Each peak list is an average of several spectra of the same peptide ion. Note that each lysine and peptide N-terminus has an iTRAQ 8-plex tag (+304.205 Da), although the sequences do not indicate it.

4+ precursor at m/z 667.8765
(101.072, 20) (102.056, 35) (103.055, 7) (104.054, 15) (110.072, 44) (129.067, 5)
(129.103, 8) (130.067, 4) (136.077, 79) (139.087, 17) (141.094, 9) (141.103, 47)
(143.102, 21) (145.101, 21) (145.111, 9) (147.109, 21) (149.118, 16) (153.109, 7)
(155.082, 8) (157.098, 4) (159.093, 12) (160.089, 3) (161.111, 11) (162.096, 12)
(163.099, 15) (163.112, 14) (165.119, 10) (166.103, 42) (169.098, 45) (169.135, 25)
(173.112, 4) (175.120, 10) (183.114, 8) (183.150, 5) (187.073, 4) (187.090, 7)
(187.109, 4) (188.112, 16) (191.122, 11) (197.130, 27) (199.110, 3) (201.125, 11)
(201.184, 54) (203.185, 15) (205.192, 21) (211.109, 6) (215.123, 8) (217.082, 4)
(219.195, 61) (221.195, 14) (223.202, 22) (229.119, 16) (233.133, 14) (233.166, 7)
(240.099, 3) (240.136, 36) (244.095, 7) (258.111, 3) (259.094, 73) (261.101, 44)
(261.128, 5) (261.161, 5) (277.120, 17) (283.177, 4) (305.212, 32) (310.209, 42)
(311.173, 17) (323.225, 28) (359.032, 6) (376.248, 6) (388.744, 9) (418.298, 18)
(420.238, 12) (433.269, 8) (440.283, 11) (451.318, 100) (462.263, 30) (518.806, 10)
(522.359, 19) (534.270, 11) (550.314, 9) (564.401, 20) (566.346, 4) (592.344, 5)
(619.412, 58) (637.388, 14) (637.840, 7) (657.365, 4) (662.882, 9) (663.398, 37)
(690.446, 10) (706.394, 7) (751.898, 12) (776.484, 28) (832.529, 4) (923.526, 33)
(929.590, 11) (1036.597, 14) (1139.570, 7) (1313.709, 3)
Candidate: TGSLIM[+15.9949]IFEVEGAAPAAAPAK
Estimated probability: 99%
Modified residues: oxidation on M6 | Theoretical neutral mass: 2667.4767 Da | Matched intensity: 28% | Species: Escherichia coli | Order not fixed by the main ion series: T1-S3, F8-A14
Ion assignments: 451.318 (y1), 522.359 (y2), 619.412 (y3), 310.209 (y3²⁺), 690.446 (y4), 832.529 (y6), 929.590 (y7), 550.314 (b3), 663.398 (b4), 776.484 (b5), 923.526 (b6), 1036.597 (b7), 240.099 (internal EGA-H2O), 240.136 (internal AAP), 258.111 (internal EGA), 311.173 (internal AAPA), 102.056 (E immonium), 104.054 (M immonium), 305.212 (tag ion)

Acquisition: The material is from Escherichia coli. Fragmentation = HCD.